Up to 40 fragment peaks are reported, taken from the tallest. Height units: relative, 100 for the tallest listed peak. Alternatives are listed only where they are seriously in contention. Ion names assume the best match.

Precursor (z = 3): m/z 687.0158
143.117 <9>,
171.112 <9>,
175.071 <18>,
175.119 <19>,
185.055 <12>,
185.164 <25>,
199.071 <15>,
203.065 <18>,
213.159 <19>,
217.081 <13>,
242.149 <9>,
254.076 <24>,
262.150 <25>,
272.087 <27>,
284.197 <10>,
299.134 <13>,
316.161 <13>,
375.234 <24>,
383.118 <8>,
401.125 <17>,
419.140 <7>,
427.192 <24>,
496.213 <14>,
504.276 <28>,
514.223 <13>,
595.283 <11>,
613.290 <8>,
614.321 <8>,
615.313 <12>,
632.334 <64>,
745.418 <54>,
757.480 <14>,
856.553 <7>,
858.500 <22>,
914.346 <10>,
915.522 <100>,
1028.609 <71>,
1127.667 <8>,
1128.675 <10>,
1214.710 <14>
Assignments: 175.119 is y1 | 262.150 is y2 | 375.234 is y3 | 504.276 is y4 | 632.334 is y5 | 745.418 is y6 | 858.500 is y7 | 915.522 is y8 | 1028.609 is y9 | 1127.667 is y10 | 1214.710 is y11 | 203.065 is b2 | 419.140 is b4 | 614.321 is y5-H2O | 615.313 is y5-NH3 | 185.055 is b2-H2O | 272.087 is b3-H2O | 401.125 is b4-H2O | 914.346 is b9-H2O | 175.071 is a2 | 143.117 is internal-IG-CO | 171.112 is internal-IG | 185.164 is internal-VI-CO | 199.071 is internal-SE-H2O | 213.159 is internal-VI | 217.081 is internal-SE | 242.149 is internal-LQ | 284.197 is internal-IGL | 299.134 is internal-PSN | 427.192 is internal-PSNQ | 514.223 is internal-PSNQS | 613.290 is internal-PSNQSV | 1128.675 is y10 iso1
Rank 1: DSSEPSNQSVIGLLQELSR
Estimated probability: 99%
PTMs: none | Molecular formula: C85H143N25O34 | Precursor error: +1.3 ppm | Explained intensity: 89% | Backbone bonds with an ion: 13 of 18 | Protein: Adenylosuccinate synthetase (PHATRDRAFT_26256, B7FUM7) | Location: 42-60 | Peptide ends: one end was not made by the enzyme | Residues the ladder does not order: D1-S2, S3-E4, P5-Q8

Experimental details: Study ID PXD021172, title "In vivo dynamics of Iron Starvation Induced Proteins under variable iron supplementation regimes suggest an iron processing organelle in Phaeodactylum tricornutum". Species: Phaeodactylum tricornutum. Sample conditions: material: cells. Proteins were proteolysed with trypsin. Measurements were performed with Q Exactive Plus as the instrument.